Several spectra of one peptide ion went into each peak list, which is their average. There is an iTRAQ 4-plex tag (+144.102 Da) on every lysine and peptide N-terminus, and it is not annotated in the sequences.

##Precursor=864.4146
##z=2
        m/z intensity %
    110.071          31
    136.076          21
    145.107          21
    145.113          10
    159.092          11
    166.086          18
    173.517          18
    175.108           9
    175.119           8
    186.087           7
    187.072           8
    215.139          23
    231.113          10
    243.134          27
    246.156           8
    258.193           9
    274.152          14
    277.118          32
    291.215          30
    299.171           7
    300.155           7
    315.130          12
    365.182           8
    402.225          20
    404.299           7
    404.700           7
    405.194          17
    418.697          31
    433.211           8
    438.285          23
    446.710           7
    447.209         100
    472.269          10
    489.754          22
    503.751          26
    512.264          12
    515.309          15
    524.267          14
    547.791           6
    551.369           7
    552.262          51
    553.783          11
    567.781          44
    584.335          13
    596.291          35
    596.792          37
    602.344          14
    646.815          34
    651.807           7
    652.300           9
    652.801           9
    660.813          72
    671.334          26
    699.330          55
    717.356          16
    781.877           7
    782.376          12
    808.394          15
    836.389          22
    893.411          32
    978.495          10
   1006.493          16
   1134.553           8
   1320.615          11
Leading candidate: EMFFHGLQGELEF
Match probability: 99%
Elemental formula: C78[13C]3H114N17[15N]O22S
Share of listed intensity explained: 70%
Identified fragments:
ion	m/z
y1	166.086
b1	274.152
b2	405.194
b3	552.262
b4	699.330
b5	836.389
b6	893.411
b6^2	447.209
b7	1006.493
b7^2	503.751
b8	1134.553
b8^2	567.781
b9^2	596.291
b10	1320.615
b10^2	660.813
b11^2	717.356
b12^2	781.877
y2-H2O	277.118
b10-H2O^2	651.807
b10-NH3^2	652.300
a1	246.156
a3	524.267
a4	671.334
a5	808.394
a7	978.495
internal QG	186.087
internal GE	187.072
internal EL-CO	215.139
internal EL	243.134
internal GLQ	299.171
internal GEL	300.155
internal QGE	315.130
imm(H)	110.071
intact tag	145.107
b9^2 isotope	596.792
b10-NH3^2 isotope	652.801
b12^2 isotope	782.376

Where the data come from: The sample was taken from Plasmodium falciparum. Fragmentation mode: HCD.